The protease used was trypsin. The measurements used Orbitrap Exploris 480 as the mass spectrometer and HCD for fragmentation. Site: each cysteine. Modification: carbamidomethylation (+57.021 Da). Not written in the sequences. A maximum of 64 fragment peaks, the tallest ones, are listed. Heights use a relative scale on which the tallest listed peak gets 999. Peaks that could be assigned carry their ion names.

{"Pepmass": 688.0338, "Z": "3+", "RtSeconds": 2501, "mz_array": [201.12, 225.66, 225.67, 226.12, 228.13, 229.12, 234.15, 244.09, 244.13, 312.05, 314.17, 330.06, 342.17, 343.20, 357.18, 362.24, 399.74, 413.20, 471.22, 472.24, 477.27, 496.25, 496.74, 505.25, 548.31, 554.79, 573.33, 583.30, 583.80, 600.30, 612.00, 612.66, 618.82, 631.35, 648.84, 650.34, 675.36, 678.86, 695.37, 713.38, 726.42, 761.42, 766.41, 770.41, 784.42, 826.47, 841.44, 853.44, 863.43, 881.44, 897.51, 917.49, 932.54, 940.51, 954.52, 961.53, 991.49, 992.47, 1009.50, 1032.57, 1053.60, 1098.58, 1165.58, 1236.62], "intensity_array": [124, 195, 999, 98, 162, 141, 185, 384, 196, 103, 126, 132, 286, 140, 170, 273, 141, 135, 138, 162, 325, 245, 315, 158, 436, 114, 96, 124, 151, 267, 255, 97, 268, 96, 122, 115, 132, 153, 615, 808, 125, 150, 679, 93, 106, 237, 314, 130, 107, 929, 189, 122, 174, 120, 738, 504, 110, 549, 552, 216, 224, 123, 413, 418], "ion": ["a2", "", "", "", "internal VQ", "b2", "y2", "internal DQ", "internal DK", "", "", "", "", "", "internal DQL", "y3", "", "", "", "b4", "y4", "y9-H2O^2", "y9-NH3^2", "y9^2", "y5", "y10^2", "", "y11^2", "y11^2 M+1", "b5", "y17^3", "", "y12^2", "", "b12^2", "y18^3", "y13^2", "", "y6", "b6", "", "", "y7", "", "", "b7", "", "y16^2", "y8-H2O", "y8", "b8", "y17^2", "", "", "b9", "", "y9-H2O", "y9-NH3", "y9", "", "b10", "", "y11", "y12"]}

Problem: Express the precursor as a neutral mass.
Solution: 2061.080 Da, from (m/z − 1.00728) × 3.

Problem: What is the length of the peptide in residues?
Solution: Length: 19 residues.

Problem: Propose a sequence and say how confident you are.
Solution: LDKDQLIAGVQDAFADKSK, firm, 99%